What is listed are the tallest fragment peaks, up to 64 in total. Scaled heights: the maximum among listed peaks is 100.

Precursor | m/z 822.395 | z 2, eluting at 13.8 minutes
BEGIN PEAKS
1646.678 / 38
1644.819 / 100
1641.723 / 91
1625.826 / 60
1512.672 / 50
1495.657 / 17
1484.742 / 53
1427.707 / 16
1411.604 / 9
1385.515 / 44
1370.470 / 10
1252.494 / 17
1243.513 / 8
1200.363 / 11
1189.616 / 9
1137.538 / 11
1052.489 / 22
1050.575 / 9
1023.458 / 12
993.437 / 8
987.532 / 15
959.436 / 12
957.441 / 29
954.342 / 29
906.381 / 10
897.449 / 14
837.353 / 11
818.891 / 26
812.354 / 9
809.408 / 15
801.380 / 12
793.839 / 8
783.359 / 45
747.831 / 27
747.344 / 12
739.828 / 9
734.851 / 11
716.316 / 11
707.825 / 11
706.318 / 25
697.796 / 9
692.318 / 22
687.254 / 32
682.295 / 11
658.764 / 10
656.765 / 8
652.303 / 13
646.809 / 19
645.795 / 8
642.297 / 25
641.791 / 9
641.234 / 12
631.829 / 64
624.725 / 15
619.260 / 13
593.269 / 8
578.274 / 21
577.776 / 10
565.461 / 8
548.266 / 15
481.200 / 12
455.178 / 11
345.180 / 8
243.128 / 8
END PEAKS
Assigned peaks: 1023.458 [y10+], 809.408 [b7+], 1052.489 [b10+ +GGE], 641.791 [b12++ +TE], 1411.604 [b13+ +E], 706.318 [b13++], 1512.672 [b14+ +T], 697.796 [b13-NH3++], 1495.657 [b14-NH3+], 747.831 [b14-H2O++]
Putative peptide: YTRISTSGGETEETL (75%)
Measured neutral mass: 1642.775 Da

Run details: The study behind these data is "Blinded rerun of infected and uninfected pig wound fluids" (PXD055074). The sample was sourced from Sus scrofa domesticus. Conditions of this sample: material: wound fluid from dressing; time: 24 hours post infection (day 1); extract: endogenous peptides (30 kDa filtrate). Digestion was done with trypsin. Acquisition instrument: timsTOF HT.